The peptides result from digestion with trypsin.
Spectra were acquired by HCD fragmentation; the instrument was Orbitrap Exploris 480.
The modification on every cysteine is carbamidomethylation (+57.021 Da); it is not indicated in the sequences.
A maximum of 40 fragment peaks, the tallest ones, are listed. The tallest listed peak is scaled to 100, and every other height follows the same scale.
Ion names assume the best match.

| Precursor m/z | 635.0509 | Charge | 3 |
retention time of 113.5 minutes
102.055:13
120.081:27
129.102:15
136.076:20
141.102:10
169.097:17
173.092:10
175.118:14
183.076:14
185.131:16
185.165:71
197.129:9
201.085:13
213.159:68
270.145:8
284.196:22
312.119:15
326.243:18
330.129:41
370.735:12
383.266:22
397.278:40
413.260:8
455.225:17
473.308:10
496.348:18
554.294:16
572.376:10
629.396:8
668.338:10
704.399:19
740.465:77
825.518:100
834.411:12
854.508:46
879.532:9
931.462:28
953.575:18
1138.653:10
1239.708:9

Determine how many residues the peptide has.
The peptide is 21 residues long.

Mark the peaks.
129.102  y1-H2O
141.102  int PA-CO
169.097  int PA
173.092  int AT
185.165  a2
197.129  int VP
213.159  b2
270.145  int PAT
284.196  int VIA
326.243  b3
370.735  y8++
383.266  int VIAV
397.278  b4
455.225  int PATGGA
473.308  y5
496.348  b5
572.376  y6
704.399  y16++
740.465  y8
854.508  y9
879.532  b10
953.575  y10
1138.653  y13
1239.708  y14

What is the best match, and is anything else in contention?
IVIAVPATGGAVNPAVLAAAK
Posterior probability: 99%